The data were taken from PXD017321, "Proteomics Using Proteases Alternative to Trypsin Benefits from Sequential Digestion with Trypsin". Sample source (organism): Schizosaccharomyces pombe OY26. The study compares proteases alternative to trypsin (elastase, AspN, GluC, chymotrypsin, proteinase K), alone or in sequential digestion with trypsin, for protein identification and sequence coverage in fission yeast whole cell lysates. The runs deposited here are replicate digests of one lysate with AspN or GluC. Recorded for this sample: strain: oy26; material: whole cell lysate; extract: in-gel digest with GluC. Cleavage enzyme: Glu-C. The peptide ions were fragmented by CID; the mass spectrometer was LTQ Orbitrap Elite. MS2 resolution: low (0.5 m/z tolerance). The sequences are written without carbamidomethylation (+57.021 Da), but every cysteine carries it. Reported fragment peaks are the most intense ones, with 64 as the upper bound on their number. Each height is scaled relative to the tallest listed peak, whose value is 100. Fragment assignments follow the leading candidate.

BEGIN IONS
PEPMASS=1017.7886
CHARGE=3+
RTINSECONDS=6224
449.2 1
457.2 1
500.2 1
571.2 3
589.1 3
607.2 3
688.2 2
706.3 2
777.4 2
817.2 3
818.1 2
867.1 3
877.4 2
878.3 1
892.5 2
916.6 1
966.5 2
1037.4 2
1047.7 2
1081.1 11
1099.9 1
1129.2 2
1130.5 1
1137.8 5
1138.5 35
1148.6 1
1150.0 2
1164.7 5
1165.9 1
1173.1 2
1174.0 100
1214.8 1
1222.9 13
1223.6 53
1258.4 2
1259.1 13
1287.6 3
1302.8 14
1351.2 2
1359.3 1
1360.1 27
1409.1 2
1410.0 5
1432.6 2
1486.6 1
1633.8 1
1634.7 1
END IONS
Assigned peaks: 877.4 is y(7)+ | 1037.4 is y(8)+ +C | 1287.6 is y(10)+ +SY | 817.2 is y(13)++ +FAK | 867.1 is y(14)++ +V | 1174.0 is y(20)++ | 1222.9 is y(21)++ +V | 1258.4 is y(22)++ +A | 607.2 is b(6)+ | 706.3 is b(7)+ +V | 1164.7 is y(20)-H2O++ | 688.2 is b(7)-H2O+ | 878.3 is y(7)+ M+1
Best match: SFVDSAVADNDVVVFAKSYCPYCHATE
Match probability: 99%
Modifications: only the fixed ones; Elemental formula: C134H195N33O45S2; Calculated mass: 3050.3426 Da; Backbone bonds with an ion: 8 of 26; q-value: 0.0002; Species: Schizosaccharomyces pombe; Measured neutral mass: 3050.344 Da; Residues the ladder does not order: S1-S5, A8-V13, F15-K17, S18-Y19, P21-E27